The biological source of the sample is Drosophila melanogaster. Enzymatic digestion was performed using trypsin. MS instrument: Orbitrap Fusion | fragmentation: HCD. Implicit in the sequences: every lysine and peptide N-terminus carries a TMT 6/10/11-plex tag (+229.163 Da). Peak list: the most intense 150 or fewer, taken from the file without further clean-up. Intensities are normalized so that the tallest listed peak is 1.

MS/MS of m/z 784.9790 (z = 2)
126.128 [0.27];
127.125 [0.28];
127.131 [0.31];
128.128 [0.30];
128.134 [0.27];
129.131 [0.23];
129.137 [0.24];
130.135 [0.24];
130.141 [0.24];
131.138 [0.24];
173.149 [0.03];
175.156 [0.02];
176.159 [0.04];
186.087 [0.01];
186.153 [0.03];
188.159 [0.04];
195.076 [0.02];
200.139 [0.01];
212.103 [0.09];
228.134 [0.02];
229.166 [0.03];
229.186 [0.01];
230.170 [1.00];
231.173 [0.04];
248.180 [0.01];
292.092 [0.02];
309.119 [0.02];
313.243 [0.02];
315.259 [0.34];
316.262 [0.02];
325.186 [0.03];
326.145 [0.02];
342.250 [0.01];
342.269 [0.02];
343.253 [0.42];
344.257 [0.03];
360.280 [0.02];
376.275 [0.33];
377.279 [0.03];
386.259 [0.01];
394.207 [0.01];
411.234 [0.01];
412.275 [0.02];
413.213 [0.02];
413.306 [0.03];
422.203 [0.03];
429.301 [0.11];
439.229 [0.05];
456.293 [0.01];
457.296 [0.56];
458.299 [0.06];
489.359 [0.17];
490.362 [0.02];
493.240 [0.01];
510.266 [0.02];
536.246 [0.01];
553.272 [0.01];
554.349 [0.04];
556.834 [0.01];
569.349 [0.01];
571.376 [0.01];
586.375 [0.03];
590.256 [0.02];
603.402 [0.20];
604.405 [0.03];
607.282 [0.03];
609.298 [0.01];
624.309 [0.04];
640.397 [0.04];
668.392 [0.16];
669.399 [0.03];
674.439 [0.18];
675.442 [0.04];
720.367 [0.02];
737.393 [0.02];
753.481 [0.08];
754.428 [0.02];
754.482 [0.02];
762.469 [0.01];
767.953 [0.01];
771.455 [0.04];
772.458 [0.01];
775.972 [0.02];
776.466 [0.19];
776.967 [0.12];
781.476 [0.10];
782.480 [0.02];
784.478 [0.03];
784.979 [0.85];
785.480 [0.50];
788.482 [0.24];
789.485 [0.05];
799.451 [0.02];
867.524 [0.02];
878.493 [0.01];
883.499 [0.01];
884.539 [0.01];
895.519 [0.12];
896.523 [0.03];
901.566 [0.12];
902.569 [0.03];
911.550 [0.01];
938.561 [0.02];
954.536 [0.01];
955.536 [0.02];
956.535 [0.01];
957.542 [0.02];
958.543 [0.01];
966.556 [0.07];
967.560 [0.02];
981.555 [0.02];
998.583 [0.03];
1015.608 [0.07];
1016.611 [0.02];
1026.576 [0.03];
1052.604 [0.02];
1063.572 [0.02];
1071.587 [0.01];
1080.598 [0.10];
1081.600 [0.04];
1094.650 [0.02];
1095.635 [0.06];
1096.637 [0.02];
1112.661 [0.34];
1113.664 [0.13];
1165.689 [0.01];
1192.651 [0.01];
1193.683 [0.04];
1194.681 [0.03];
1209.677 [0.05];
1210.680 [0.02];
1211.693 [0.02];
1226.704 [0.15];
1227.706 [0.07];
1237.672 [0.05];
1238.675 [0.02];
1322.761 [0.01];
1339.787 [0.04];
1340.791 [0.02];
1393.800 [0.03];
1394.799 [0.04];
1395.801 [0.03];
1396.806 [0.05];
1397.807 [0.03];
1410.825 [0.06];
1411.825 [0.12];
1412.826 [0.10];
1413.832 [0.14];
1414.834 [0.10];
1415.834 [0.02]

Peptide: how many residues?
10 residues long.

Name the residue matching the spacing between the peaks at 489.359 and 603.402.
Spacing 114.043 -> asparagine (N), residue mass 114.043.

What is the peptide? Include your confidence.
{"INPNLNANLK": "99%"}

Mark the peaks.
reporter ion: 126.13
reporter ion: 127.13
reporter ion: 127.13
reporter ion: 128.13
reporter ion: 128.13
reporter ion: 129.13
reporter ion: 129.14
reporter ion: 130.14
reporter ion: 130.14
reporter ion: 131.14
internal-NA: 186.09
internal-NL-CO: 200.14
internal-NP: 212.10
internal-NL: 228.13
intact tag: 230.17
intact tag 13C: 231.17
a1: 315.26
a1 13C: 316.26
internal-PNL: 325.19
internal-NPN: 326.15
b1: 343.25
b1 13C: 344.26
y1: 376.28
y1 13C: 377.28
internal-NLNA: 413.21
a2: 429.30
internal-NPNL: 439.23
b2: 457.30
b2 13C: 458.30
y2: 489.36
y2 13C: 490.36
internal-PNLNA: 510.27
b3: 554.35
y8²⁺: 556.83
y3-NH3: 586.38
y3: 603.40
y3 13C: 604.41
internal-PNLNAN: 624.31
a4: 640.40
b4: 668.39
b4 13C: 669.40
y4: 674.44
y4 13C: 675.44
a5: 753.48
a5 13C: 754.48
y5-NH3: 771.46
y5-NH3 13C: 772.46
precursor-H2O²⁺: 775.97
precursor-NH3²⁺: 776.47
precursor-NH3²⁺ 13C: 776.97
b5: 781.48
b5 13C: 782.48
precursor²⁺: 784.98
precursor²⁺ 13C: 785.48
y5: 788.48
y5 13C: 789.49
a6: 867.52
b6-NH3: 878.49
y6-NH3: 884.54
b6: 895.52
b6 13C: 896.52
y6: 901.57
y6 13C: 902.57
a7: 938.56
b7: 966.56
b7 13C: 967.56
y7-NH3: 998.58
y7: 1015.61
y7 13C: 1016.61
a8: 1052.60
b8-NH3: 1063.57
b8: 1080.60
b8 13C: 1081.60
y8-NH3: 1095.64
y8-NH3 13C: 1096.64
y8: 1112.66
y8 13C: 1113.66
a9: 1165.69
b9: 1193.68
b9 13C: 1194.68
y9-NH3: 1209.68
y9-NH3 13C: 1210.68
y9-NH3 13C2: 1211.69
y9: 1226.70
y9 13C: 1227.71

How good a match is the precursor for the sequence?
The error is -1.1 ppm, given a calculated m/z of 784.9799.